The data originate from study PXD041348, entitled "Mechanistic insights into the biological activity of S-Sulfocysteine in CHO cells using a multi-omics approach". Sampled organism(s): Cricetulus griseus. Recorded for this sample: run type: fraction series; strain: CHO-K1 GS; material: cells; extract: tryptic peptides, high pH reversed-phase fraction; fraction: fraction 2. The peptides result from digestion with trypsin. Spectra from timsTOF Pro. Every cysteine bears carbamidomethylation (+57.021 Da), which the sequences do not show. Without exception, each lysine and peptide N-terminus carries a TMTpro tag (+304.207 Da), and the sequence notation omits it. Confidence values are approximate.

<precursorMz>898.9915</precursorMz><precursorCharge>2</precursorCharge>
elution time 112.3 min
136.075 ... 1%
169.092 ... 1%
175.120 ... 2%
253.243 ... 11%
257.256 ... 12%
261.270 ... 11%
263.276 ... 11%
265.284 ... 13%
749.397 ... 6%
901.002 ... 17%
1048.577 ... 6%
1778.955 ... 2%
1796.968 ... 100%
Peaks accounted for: 175.12 y1, 1048.58 y10, 749.40 b4, 1796.97 p, 136.08 imm(Y)
Leading candidate: ELSDPAGAIIYTSR (confidence 60%)
Neutral mass: 1795.968 Da